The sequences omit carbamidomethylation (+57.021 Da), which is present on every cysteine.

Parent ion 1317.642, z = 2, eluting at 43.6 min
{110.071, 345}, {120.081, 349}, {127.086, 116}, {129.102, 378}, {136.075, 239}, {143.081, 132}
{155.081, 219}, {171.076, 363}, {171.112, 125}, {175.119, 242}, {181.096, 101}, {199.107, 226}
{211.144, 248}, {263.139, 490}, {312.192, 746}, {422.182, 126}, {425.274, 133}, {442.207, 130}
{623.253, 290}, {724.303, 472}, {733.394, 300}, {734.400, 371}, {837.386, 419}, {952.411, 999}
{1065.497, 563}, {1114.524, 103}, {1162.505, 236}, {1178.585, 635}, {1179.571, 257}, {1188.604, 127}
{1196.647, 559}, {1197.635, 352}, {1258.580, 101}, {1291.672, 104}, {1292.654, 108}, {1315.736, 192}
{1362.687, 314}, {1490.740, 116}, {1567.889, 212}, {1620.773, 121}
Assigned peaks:
m/z 952.41: y8
m/z 312.19: b3
m/z 1178.59: y10
m/z 1065.50: y9
m/z 724.30: y6
m/z 837.39: y7
m/z 1362.69: y12
m/z 623.25: y5
m/z 211.14: internal-PI
m/z 175.12: y1
m/z 199.11: b2
m/z 425.27: b4
m/z 422.18: y3
m/z 171.11: a2
m/z 1490.74: y13
m/z 1291.67: y11
m/z 181.10: b2-H2O
Best candidate: TPIIGSCGTQEQALLIDLTSNSCR
Assignment confidence: 99%
Modifications: only the fixed ones; Theoretical neutral mass: 2633.2789 Da; Protein: Golgin subfamily B member 1 (GOLGB1, Q14789); Species: Homo sapiens; Residues the ladder does not order: T1-P2, G5-E11, S20-N21, S22-C23

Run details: organism=Homo sapiens. Recorded for this sample: run type: fraction series; strain: MHCC97H; material: cells; health: hepatocellular carcinoma; method: Q Exactive, data-dependent LC-MS/MS. Fragmentation by HCD.